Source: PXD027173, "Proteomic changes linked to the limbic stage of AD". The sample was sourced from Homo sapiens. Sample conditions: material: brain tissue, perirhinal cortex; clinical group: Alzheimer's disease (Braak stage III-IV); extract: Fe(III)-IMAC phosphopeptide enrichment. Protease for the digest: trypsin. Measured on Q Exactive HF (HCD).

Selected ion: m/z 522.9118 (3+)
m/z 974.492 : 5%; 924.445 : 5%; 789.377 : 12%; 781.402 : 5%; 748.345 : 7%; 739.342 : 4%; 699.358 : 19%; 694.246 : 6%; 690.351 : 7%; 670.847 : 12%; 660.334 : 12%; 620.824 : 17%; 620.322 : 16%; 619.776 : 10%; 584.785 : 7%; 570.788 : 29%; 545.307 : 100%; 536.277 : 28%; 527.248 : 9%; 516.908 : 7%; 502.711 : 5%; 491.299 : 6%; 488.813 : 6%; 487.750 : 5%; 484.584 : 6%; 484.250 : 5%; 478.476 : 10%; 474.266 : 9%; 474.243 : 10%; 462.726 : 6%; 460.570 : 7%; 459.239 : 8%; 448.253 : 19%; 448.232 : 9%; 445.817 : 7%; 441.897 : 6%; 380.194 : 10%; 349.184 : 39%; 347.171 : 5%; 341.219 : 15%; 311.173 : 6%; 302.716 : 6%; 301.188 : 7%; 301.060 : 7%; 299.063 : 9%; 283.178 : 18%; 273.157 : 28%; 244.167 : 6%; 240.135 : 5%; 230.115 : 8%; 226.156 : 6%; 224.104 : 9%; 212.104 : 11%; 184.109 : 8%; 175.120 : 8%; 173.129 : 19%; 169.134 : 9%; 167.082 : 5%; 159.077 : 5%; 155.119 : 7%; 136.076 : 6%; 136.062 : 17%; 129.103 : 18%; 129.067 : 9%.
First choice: AGTVS[Phospho]PGKEDPVSSR, 0.99
Modifications: phosphorylation on S5; Theoretical neutral mass: 1565.7087 Da; Precursor error: +3.1 ppm; Intensity explained: 62%; Bonds covered: 13 of 14; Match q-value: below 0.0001; Source protein: G protein-regulated inducer of neurite outgrowth 1 (GPRIN1, Q7Z2K8); Taxon: Homo sapiens; Order not fixed by the main ion series: none
Fragment assignments: 175.12 = y1 +R, 349.18 = y3 +SS, 448.25 = y4 +V, 545.31 = y5 +P, 273.16 = y5^2+, 660.33 = y6 +D, 789.38 = y7 +E, 459.24 = y8^2+ +K, 974.49 = y9 +G, 487.75 = y9^2+, 536.28 = y10^2+ +P, 619.78 = y11^2+ +S[Phospho], 748.35 = y14^2+ +GTV, 129.07 = b2 +AG, 230.12 = b3 +T, 570.79 = y11-H3PO4^2+, 620.32 = y12-H3PO4^2+, 670.85 = y13-H3PO4^2+, 699.36 = y14-H3PO4^2+, 739.34 = y14-H2O^2+, 212.10 = b3-H2O, 311.17 = b4-H2O, 924.45 = b10-H3PO4, 462.73 = b10-H3PO4^2+, 502.71 = b10-H2O^2+, 516.91 = precursor-H2O^3+, 159.08 = internal GT, 283.18 = internal PGK, 527.25 = internal PGKED, 620.82 = y12-H3PO4^2+ isotope